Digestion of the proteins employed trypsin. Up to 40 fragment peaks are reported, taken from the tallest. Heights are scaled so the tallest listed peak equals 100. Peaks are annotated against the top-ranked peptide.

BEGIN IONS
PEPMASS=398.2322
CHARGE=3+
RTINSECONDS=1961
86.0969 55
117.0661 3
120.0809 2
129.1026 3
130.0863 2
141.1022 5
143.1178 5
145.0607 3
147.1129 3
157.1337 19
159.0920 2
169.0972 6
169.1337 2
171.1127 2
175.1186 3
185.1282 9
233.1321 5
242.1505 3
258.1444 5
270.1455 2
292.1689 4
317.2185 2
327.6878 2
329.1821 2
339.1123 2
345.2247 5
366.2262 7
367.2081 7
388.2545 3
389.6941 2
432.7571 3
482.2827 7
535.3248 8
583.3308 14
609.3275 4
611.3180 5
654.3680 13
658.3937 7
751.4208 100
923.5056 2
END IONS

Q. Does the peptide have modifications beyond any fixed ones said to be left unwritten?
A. Modifications to report: none.

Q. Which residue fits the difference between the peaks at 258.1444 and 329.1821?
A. Gap of 71.0377 observed, consistent with residue mass 71.0371 for alanine (A).

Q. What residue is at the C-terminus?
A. R (arginine).

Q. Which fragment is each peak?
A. 175.1186: y1, 345.2247: y3, 482.2827: y4, 583.3308: y5, 292.1689: y5^2+, 654.3680: y6, 327.6878: y6^2+, 751.4208: y7, 432.7571: y8^2+, 145.0607: b2, 258.1444: b3, 329.1821: b4, 233.1321: y4-NH3^2+, 367.2081: y7-H2O^2+, 117.0661: a2, 141.1022: PA-CO internal, 143.1178: GI-CO internal, 157.1337: IA-CO internal, 169.0972: PA internal, 171.1127: GI internal, 185.1282: IA internal, 242.1505: GIA internal, 270.1455: PAT internal, 86.0969: imm. L/I

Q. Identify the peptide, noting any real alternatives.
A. {"SGIALPATHGLR": "very strong"}

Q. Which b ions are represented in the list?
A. b2, b3 and b4.

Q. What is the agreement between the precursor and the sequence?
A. Referenced to the computed m/z of 398.2314, the error is +2.0 ppm.